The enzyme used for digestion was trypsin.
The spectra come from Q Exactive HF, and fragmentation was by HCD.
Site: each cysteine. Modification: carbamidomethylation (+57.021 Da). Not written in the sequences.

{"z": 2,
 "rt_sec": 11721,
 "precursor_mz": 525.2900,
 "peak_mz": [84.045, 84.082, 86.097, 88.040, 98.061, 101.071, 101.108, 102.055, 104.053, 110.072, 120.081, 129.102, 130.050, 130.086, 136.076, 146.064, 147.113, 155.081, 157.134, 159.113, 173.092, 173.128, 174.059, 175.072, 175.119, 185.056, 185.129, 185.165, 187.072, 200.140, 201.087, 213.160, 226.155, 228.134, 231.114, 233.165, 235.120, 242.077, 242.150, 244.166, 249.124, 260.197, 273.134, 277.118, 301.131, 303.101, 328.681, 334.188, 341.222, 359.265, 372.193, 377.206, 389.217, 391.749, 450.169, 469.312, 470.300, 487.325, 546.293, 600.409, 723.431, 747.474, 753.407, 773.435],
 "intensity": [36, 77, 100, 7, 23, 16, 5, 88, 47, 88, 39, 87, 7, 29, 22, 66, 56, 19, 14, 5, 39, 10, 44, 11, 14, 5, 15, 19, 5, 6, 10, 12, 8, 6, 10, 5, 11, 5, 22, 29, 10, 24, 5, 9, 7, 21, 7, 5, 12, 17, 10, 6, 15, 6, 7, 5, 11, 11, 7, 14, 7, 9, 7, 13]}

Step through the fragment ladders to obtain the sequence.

Precursor: m/z 525.2900; charge: 2+; neutral mass: 1048.565 Da.

y series read C-terminus first; origin at water plus a proton (19.018):
y1 147.113: +128.095 = K
y2 260.197: +113.084 = L/I
y3 359.265: +99.068 = V
y4 487.325: +128.060 = Q
y5 600.409: +113.084 = L/I
y6 747.474: +147.065 = F
Spacing between the final y ion and MH+: 302.10 = a stretch of undetermined residues

The b ladder begins at 1.007 (a proton) and is read from the N-terminus:
b1 174.059: +173.052 = M with the terminal +42.01
b2 303.101: +129.042 = E
b3 450.169: +147.068 = F

So the match is [Acetyl]-MEFLQVLK, and its mass works out to 1048.563 Da. These steps cannot tell L from I.

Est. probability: 99%
Matched peaks: 147.11 (y(1) +K), 260.20 (y(2) +L), 359.27 (y(3) +V), 487.33 (y(4) +Q), 244.17 (y(4)(2+)), 600.41 (y(5) +L), 747.47 (y(6) +F), 174.06 (b(1) +[Acetyl]-M), 303.10 (b(2) +E), 450.17 (b(3) +F), 129.10 (y(1)-18), 130.09 (y(1)-17), 469.31 (y(4)-18), 470.30 (y(4)-17), 146.06 (a(1)), 389.22 (internal FLQ), 84.05 (imm. E-18), 84.08 (imm. K-17), 86.10 (imm. L/I), 101.07 (imm. Q), 101.11 (imm. K), 102.06 (imm. E), 104.05 (imm. M), 120.08 (imm. F)